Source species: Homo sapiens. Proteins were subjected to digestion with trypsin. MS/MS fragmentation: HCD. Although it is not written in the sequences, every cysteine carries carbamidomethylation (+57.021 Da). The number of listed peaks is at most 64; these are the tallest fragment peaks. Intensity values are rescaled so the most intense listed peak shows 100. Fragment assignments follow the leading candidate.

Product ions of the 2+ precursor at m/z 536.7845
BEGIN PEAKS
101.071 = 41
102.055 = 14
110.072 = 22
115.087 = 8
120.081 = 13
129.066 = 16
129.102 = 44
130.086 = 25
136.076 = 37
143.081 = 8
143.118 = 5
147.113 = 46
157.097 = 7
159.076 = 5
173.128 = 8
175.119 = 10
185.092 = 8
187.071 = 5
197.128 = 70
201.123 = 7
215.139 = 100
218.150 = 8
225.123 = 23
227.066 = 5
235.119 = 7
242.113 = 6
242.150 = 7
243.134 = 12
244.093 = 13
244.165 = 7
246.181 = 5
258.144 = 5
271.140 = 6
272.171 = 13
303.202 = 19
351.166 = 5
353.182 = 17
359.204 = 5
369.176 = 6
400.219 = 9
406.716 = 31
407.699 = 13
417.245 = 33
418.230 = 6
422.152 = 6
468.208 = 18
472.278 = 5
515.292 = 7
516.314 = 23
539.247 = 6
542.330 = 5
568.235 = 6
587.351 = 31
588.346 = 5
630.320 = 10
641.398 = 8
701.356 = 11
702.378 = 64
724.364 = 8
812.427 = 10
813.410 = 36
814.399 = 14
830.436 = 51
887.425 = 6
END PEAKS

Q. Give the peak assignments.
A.
y1 +K	147.11
y2 +V	246.18
y3 +G	303.20
y4 +N	417.25
y5 +V	516.31
y6 +A	587.35
y7 +N[Deamidated]	702.38
y8 +Q	830.44
b2 +EI	243.13
y1-H2O	129.10
y1-NH3	130.09
y4-NH3	400.22
y8-NH3	813.41
b2-H2O	225.12
b3-H2O	353.18
b4-H2O	468.21
b5-H2O	539.25
a1	102.06
a2	215.14
int. GV	157.10
int. N[Deamidated]A-CO	159.08
int. N[Deamidated]A	187.07
int. IQ	242.15
int. QN[Deamidated]	244.09
int. VNG	271.14
imm. Q	101.07

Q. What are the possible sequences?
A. {"EIQN[Deamidated]AVNGVK": "99%"}